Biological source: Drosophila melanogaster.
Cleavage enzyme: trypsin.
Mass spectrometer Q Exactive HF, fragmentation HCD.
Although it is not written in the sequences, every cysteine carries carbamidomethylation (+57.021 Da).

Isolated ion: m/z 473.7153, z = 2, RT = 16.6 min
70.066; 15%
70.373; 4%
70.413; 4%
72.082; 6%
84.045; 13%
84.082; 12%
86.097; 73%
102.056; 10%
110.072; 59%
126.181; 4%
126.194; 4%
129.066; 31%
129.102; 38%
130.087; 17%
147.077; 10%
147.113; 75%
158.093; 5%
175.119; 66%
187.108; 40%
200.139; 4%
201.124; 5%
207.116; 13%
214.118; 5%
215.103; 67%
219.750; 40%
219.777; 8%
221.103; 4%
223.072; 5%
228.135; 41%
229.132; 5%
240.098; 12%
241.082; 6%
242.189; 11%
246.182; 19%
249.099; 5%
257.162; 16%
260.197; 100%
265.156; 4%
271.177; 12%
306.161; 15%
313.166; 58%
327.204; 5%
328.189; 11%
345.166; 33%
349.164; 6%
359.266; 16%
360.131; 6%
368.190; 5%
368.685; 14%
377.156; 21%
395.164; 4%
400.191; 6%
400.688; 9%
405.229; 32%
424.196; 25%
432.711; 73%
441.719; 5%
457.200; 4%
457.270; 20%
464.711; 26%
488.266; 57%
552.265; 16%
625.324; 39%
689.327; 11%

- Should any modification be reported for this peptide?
  Yes - oxidation on M4.

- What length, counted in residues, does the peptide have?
  A total of 7 residues.

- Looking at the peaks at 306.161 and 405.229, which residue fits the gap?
  The two peaks differ by 99.068; this matches valine (V), residue mass 99.068.

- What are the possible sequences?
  {"EQHM[Oxidation]VMR": "99%"}

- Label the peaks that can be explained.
  y(1)+ = 175.12; y(2)+ = 306.16; y(3)+ = 405.23; y(4)+ = 552.27; y(5)+ = 689.33; y(5)++ = 345.17; b(3)+ = 395.16; y(1)-NH3+ = 158.09; y(4)-CH4SO+ = 488.27; y(5)-CH4SO+ = 625.32; y(5)-CH4SO++ = 313.17; b(2)-H2O+ = 240.10; b(2)-NH3+ = 241.08; b(3)-H2O+ = 377.16; a(1)+ = 102.06; parent-CH4SO++ = 441.72; parent-H2O++ = 464.71; imm(V) = 72.08; imm(E-H2O) = 84.05; imm(H) = 110.07

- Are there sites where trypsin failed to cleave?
  No site was missed.

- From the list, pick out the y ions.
  y1, y2, y3, y4 and y5.